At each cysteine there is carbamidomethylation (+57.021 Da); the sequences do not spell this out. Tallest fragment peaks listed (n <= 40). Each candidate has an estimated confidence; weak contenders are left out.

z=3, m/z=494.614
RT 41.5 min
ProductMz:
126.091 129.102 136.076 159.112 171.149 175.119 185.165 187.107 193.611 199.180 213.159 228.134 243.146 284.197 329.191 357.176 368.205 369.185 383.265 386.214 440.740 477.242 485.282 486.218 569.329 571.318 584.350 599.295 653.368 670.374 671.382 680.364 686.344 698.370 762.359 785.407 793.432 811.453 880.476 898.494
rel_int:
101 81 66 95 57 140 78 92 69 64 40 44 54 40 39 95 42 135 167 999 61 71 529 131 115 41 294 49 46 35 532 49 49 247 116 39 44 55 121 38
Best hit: [+42.0106]-VIKGEEISVVPNR [secure, 99%]
Modified residues: acetylation on the N-terminus | Monoisotopic mass: 1480.8249 Da | Organism: Homo sapiens | Measured neutral mass: 1480.820 Da
Ions assigned: {"175.119": "y1", "386.214": "y3", "193.611": "y3++", "485.282": "y4", "243.146": "y4++", "584.350": "y5", "671.382": "y6", "383.265": "b3", "569.329": "b5", "698.370": "b6", "811.453": "b7", "898.494": "b8", "368.205": "y3-H2O", "369.185": "y3-NH3", "653.368": "y6-H2O", "680.364": "b6-H2O", "880.476": "b8-H2O", "440.740": "b8-H2O++", "670.374": "a6", "159.112": "internal-SV-CO", "187.107": "internal-SV"}

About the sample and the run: Organism: Homo sapiens. Peptides were generated by digestion with trypsin. Fragmented by HCD.